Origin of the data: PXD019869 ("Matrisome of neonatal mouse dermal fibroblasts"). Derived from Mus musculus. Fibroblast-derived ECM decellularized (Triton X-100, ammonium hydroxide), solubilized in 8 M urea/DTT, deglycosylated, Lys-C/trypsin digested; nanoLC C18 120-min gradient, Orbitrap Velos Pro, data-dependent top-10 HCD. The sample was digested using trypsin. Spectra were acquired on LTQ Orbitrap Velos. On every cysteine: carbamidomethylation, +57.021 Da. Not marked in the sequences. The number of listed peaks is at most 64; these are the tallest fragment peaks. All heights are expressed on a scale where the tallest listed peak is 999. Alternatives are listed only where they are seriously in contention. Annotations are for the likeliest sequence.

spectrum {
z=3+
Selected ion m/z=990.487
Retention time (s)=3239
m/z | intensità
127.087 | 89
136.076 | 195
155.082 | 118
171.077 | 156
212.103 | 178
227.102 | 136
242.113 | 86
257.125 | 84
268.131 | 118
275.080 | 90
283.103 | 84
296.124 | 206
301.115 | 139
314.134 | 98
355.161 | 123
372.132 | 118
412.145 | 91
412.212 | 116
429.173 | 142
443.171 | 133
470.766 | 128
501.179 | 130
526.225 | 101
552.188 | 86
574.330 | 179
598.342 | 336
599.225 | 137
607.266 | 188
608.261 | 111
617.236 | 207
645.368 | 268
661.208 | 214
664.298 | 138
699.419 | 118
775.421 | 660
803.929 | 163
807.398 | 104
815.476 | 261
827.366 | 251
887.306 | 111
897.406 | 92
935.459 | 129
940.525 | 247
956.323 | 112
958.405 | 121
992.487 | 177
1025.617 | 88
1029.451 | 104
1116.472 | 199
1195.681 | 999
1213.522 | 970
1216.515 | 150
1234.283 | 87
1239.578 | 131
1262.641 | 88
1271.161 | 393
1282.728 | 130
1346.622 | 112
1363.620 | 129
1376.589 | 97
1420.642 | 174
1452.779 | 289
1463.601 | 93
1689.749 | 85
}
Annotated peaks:
| m/z | ion |
|---|---|
| 574.330 | y6 |
| 645.368 | y7 |
| 815.476 | y9 |
| 1025.617 | y11 |
| 1195.681 | y13 |
| 598.342 | y13++ |
| 1452.779 | y16 |
| 775.421 | y17++ |
| 803.929 | y18++ |
| 1271.161 | y28++ |
| 301.115 | b4 |
| 429.173 | b5 |
| 526.225 | b6 |
| 897.406 | b10 |
| 1363.620 | b15 |
| 1420.642 | b16 |
| 1262.641 | y28-NH3++ |
| 283.103 | b4-H2O |
| 412.145 | b5-NH3 |
| 127.087 | int(PG-CO) |
| 155.082 | int(PG) |
| 171.077 | int(P(ox)G) |
| 242.113 | int(P(ox)GA) |
| 257.125 | int(AGQ) |
| 268.131 | int(GPP(ox)) |
| 355.161 | int(PP(ox)GS) |
Ranking: {"GDAGQPGEKGPP(ox)GAQGPP(ox)GSP(ox)GPLGIAGLTGAR": "35%"}
Measured neutral mass: 2968.439 Da